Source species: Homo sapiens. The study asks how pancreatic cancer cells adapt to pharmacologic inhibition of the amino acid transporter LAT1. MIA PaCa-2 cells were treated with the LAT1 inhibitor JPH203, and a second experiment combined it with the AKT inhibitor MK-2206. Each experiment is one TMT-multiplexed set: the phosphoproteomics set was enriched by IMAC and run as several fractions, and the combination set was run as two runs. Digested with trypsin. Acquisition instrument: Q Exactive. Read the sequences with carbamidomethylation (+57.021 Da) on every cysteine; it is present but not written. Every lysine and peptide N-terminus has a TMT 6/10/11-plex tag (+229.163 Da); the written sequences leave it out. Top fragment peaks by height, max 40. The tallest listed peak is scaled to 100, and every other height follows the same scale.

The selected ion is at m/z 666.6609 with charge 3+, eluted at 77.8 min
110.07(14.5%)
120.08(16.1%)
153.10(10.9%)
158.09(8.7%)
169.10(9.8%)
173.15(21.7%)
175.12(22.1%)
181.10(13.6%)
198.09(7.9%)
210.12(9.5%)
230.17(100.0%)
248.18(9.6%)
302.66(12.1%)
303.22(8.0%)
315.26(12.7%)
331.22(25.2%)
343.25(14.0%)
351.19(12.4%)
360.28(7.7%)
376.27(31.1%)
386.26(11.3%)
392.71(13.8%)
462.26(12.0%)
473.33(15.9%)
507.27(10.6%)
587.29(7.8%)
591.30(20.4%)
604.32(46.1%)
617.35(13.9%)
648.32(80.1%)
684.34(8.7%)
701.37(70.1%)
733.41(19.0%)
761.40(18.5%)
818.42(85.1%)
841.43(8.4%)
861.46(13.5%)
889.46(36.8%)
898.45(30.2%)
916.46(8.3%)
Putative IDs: {"TMEGIGAIGGT(ph)PPAFNR": "confident, 99%"}
Monoisotopic mass: 1996.9645 Da; Precursor mass error: -1.8 ppm; Share of listed intensity explained: 77%; Backbone bonds with an ion: 11 of 16; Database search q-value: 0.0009; Termini: one end was not made by the enzyme
Annotated peaks:
175.12 y1
507.27 y4
604.32 y5
302.66 y5^2
701.37 y6
351.19 y6^2
331.22 b1
462.26 b2
591.30 b3
648.32 b4
761.40 b5
818.42 b6
889.46 b7
158.09 y1-17
587.29 y5-17
684.34 y6-17
392.71 y7-98^2
841.43 y8-98
898.45 y9-98
303.22 a1
733.41 a5
861.46 a7
169.10 PA internal
120.08 immonium F
230.17 intact tag